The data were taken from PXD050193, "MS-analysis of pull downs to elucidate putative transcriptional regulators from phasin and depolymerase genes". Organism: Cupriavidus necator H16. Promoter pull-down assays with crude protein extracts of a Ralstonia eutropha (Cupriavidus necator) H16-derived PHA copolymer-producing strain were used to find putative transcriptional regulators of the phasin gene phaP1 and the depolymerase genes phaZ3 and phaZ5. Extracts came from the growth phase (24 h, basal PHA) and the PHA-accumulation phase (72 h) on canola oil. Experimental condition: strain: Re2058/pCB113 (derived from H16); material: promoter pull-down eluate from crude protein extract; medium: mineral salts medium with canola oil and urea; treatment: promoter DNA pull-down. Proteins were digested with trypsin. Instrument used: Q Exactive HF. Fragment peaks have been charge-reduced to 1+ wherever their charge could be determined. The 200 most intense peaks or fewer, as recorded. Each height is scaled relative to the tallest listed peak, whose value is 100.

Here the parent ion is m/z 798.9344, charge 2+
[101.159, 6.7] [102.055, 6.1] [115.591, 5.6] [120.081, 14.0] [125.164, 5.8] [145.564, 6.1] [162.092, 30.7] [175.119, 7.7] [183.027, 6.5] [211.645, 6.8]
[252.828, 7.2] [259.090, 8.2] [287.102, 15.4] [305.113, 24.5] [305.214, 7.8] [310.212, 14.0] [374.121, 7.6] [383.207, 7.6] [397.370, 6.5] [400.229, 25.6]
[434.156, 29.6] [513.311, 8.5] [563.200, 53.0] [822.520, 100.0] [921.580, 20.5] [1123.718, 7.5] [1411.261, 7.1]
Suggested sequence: (+42.01)-FDEEIVPVLIPQR
Confidence in the match: 0.90
Next best: -
Modifications: acetylation on the N-terminus; Formula: C74H117N17O22; Share of listed intensity explained: 82%; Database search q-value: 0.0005; Protein: Acetyl-CoA acetyltransferase (phaA, P14611); Observed mass: 1595.854 Da; Order taken from the database: F1-D2, P7-L9, P11-Q12
Annotated peaks:
imm(E)	102.055
imm(F)	120.081
a_1	162.092
y_1	175.119
b_2-H2O	287.102
b_2	305.113
IVP internal	310.212
DEE internal	374.121
y_3-NH3	383.207
y_3	400.229
b_3	434.156
y_4	513.311
b_4	563.200
y_7	822.520
y_8	921.580